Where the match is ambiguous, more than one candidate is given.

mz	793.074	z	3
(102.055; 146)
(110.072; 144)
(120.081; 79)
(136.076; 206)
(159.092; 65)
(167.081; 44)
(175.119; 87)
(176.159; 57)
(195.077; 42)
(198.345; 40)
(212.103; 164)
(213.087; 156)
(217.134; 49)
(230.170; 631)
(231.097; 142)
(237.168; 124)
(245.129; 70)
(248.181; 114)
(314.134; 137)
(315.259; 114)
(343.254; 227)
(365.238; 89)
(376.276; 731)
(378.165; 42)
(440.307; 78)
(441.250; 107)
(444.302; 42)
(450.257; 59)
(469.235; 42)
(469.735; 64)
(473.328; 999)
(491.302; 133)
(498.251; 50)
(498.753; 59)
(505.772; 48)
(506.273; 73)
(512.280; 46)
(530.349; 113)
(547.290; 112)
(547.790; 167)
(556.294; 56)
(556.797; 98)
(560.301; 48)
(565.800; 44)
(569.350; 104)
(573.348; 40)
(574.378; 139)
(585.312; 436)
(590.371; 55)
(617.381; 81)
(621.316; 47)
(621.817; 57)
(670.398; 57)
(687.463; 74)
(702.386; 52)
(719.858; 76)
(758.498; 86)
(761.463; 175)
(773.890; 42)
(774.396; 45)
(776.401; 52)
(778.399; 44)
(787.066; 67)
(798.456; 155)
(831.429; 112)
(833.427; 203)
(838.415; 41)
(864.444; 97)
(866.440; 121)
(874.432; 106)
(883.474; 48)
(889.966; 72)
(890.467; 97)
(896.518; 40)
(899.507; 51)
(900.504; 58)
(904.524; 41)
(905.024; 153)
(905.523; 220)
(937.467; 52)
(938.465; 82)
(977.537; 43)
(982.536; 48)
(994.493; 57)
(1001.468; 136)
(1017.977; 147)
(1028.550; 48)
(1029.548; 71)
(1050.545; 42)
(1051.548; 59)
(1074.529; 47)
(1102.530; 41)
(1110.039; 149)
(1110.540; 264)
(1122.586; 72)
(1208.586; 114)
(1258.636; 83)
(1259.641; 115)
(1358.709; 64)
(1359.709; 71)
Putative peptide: not identified

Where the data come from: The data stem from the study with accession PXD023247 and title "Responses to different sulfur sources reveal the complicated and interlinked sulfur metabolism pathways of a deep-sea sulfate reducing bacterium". Taxon: Oceanidesulfovibrio marinus. Recorded for this sample: run type: fraction series; strain: CS1; material: cells. The digesting enzyme was trypsin. Instrument used: Q Exactive Plus. Fragmentation used: HCD.